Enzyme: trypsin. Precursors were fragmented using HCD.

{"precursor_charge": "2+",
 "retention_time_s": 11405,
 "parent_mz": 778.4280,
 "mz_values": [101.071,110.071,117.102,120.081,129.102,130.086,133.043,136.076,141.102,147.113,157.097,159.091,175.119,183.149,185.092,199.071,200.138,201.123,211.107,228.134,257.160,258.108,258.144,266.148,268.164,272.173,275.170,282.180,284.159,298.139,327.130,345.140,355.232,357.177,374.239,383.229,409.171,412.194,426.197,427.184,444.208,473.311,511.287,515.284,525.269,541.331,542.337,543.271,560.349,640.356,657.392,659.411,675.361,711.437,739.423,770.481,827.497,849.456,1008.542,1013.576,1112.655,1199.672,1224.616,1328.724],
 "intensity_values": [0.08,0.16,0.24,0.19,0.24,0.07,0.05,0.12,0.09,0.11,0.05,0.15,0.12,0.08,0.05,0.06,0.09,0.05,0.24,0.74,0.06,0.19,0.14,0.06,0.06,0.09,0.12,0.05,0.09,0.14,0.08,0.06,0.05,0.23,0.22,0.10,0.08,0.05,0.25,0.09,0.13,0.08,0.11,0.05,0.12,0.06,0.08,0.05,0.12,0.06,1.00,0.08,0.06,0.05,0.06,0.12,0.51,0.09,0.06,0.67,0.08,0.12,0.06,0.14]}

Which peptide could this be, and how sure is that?
VQESVWGLPSVVQK
Probability: 99%
Close rivals: n/a

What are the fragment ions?
- 101.071: Imm-Q
- 129.102: y1-H2O
- 130.086: y1-NH3
- 147.113: y1
- 157.097: int PS-CO
- 159.091: Imm-W
- 185.092: int PS
- 200.138: a2
- 211.107: b2-NH3
- 228.134: b2
- 257.160: y2-H2O
- 258.108: int QE
- 258.144: y2-NH3
- 266.148: int PSV-H2O
- 268.164: int GLP
- 275.170: y2
- 284.159: int PSV
- 327.130: int QES-H2O
- 345.140: int QES
- 357.177: b3
- 374.239: y3
- 383.229: int PSVV
- 426.197: b4-H2O
- 427.184: b4-NH3
- 444.208: b4
- 473.311: y4
- 511.287: int PSVVQ
- 515.284: a5
- 525.269: b5-H2O
- 543.271: b5
- 657.392: y6
- 770.481: y7
- 827.497: y8
- 1013.576: y9
- 1112.655: y10
- 1199.672: y11
- 1328.724: y12

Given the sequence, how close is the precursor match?
Against the calculated m/z of 778.4276, the error is +0.5 ppm.

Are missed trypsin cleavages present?
Missed cleavages: none.

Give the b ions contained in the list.
b2, b3, b4 and b5.